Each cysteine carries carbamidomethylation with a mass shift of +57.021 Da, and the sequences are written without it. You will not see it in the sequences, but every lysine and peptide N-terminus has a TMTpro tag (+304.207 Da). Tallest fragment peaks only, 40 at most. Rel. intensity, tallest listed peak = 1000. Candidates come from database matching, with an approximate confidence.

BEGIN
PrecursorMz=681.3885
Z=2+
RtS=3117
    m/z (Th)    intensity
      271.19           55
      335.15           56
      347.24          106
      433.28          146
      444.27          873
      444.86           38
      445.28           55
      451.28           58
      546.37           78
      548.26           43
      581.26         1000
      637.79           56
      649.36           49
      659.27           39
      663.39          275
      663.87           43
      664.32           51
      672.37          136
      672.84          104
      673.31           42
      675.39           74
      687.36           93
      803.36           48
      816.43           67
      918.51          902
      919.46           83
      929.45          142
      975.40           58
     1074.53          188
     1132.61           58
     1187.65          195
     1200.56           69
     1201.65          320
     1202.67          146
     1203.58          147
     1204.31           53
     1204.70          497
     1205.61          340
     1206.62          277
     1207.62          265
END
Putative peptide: QLEQDGVIR 99%
PTMs: only the fixed ones; Molecular formula: C52[13C]7H101N15[15N]2O19; Calculated mass: 1360.7635 Da; Mass error: -0.8 ppm; Intensity explained: 43%; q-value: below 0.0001; Protein's organism: Streptomyces formicae
Identified fragments:
335.15  y6-H2O^2
433.28  b1
444.27  y4
546.37  b2
672.37  precursor-H2O^2
675.39  b3
687.36  y6
803.36  b4
816.43  y7
918.51  b5
919.46  b5 iso1
929.45  y8
975.40  b6
1074.53  b7
1187.65  b8

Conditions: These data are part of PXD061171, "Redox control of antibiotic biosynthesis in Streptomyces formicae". The specimen is from Streptomyces formicae. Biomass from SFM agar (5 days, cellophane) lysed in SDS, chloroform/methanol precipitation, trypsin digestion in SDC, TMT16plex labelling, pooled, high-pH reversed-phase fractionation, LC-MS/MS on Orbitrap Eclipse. Sample details: material: whole-cell biomass; medium: SFM agar; time: 5 days growth. Protein cleavage by trypsin. The instrument was Orbitrap Eclipse, and the fragmentation method was CID. Low-resolution MS/MS; allow 0.5 m/z on fragment masses.